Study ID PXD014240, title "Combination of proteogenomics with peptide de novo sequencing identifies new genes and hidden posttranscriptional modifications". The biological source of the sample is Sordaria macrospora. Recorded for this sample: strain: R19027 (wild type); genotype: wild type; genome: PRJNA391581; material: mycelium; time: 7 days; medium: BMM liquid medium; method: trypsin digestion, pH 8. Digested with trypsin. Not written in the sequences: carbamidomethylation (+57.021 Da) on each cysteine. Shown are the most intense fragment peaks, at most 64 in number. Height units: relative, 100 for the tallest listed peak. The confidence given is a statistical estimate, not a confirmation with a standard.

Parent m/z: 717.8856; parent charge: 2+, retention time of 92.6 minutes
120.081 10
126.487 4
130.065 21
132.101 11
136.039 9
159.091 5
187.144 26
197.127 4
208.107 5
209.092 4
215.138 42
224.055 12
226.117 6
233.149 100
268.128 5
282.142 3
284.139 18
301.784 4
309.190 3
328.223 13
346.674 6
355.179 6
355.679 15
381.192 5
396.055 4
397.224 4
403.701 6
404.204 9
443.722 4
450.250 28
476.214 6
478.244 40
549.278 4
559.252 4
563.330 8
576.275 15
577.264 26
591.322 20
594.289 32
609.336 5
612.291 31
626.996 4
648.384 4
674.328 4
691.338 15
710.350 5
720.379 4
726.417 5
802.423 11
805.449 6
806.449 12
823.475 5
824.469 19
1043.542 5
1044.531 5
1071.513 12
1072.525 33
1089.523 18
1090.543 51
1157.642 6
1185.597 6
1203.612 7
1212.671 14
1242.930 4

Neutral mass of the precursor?
1433.757 Da = 2 × (m/z − 1.00728).

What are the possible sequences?
* QPSPTTPPPWLTL - secure

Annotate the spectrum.
132.101 (y1) | 159.091 (Imm-W) | 208.107 (b2-H2O) | 209.092 (b2-NH3) | 215.138 (y2-H2O) | 226.117 (b2) | 233.149 (y2) | 282.142 (int. PSP) | 284.139 (int. PW) | 328.223 (y3-H2O) | 381.192 (int. PPW) | 397.224 (int. PWL) | 478.244 (int. PPPW) | 591.322 (int. PPPWL) | 594.289 (b6-H2O) | 612.291 (b6) | 691.338 (b7-H2O) | 726.417 (y6) | 805.449 (y7-H2O) | 823.475 (y7) | 1071.513 (b10-H2O) | 1089.523 (b10) | 1185.597 (b11-NH3)